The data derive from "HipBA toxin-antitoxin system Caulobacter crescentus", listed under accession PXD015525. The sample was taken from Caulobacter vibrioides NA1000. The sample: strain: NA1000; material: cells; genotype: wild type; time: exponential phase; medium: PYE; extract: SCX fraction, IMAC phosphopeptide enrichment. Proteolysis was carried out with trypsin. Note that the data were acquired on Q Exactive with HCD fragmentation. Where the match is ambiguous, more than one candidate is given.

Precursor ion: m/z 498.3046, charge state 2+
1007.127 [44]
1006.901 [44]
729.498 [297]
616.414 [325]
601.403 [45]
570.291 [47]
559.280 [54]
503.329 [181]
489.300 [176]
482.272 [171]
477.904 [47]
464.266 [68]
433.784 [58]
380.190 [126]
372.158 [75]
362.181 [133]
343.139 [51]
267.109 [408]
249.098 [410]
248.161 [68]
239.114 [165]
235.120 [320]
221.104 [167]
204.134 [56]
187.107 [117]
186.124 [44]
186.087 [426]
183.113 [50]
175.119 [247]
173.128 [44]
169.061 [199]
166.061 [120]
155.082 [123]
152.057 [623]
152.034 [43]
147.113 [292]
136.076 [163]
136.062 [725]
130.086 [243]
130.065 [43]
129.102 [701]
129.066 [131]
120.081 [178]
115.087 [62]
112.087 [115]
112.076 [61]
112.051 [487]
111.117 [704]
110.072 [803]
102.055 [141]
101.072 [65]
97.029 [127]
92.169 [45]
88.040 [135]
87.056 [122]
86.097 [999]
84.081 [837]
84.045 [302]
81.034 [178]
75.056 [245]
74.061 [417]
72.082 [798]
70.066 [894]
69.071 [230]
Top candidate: EHIISLRK
Confidence in the match: almost certain
Competing matches: nothing close
Modified residues: none
Formula: C44H78N14O12
Calculated monoisotopic mass: 994.5924 Da
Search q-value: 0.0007
Source protein: Polar localization protein TipN (tipN, A0A0H3C899)
Location: 258-265
Species: Caulobacter vibrioides
Ion assignments: [(147.113, "y1 +K"), (503.329, "y4 +SLR"), (616.414, "y5 +I"), (729.498, "y6 +I"), (433.784, "y7²⁺ +H"), (267.109, "b2 +EH"), (380.190, "b3 +I"), (129.102, "y1-H2O"), (130.086, "y1-NH3"), (249.098, "b2-H2O"), (362.181, "b3-H2O"), (102.055, "a1"), (239.114, "a2"), (489.300, "precursor-H2O²⁺"), (84.045, "imm. E-H2O"), (84.081, "imm. K-NH3"), (86.097, "imm. L/I"), (110.072, "imm. H"), (112.087, "imm. R-NH3")]